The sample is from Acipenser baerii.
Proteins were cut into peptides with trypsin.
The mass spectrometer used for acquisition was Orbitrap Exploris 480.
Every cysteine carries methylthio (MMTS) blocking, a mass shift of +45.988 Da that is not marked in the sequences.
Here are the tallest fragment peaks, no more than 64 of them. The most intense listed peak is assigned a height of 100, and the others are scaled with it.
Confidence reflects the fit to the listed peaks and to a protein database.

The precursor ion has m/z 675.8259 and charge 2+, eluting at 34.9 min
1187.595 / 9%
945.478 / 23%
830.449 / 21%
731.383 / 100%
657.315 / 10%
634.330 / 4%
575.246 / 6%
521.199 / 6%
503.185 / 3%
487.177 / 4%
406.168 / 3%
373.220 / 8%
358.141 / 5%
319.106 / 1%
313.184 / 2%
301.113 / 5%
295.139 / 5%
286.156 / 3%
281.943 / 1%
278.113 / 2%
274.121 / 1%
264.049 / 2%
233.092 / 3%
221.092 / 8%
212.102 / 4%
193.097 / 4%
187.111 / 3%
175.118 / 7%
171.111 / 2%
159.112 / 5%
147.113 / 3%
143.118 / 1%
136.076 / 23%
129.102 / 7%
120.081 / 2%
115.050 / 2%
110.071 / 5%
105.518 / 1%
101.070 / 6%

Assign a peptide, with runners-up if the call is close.
YGGQDVPNFPTR
Conf.: 0.99
Other contenders: nothing close

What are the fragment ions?
y1 175.118; y3 373.220; y5 634.330; y6 731.383; y7 830.449; y8 945.478; b2 221.092; b3 278.113; b4 406.168; b5 521.199; b5-H2O 503.185; a2 193.097; int(GG) 115.050; int(PN) 212.102; int(GQD) 301.113; imm(Q) 101.070; imm(F) 120.081; imm(Y) 136.076

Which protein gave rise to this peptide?
Filamin-A (EOD39_8350, A0A444U475, Acipenser ruthenus), residues 1521 to 1532.